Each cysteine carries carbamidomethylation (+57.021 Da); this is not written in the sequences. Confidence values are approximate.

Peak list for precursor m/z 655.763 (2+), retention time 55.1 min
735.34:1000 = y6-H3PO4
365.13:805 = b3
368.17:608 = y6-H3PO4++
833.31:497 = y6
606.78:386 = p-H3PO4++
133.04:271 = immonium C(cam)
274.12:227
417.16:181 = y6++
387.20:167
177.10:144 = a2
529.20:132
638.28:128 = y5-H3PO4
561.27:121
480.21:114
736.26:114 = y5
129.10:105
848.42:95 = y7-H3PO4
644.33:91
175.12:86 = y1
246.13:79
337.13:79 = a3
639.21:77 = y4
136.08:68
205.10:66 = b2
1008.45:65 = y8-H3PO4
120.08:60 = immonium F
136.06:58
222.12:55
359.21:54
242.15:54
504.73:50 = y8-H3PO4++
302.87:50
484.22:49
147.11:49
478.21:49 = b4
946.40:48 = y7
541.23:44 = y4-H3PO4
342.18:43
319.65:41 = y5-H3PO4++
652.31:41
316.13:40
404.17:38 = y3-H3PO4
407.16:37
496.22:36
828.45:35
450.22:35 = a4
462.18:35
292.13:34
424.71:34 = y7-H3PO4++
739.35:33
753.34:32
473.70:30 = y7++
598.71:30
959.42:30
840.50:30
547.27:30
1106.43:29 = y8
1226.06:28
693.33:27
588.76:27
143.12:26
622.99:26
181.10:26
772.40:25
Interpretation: GFCLPPHCS[Phospho]R (almost certain, 99%)
PTMs: phosphorylation on S9; Elemental formula: C52H80N17O17PS2; Monoisotopic mass: 1309.5097 Da; Cleavages seen: 6 of 9; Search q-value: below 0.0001; From protein: Creatine kinase B-type (CKB, P12277); Location: 139-148; Order not shown by the fragments: G1-F2, H7-S9

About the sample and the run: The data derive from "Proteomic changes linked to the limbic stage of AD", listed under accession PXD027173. Species: Homo sapiens. Experimental condition: material: brain tissue, entorhinal cortex; clinical group: Alzheimer's disease (Braak stage III-IV); extract: Fe(III)-IMAC phosphopeptide enrichment. The digestion used trypsin. Instrument: Q Exactive HF (fragmentation by HCD).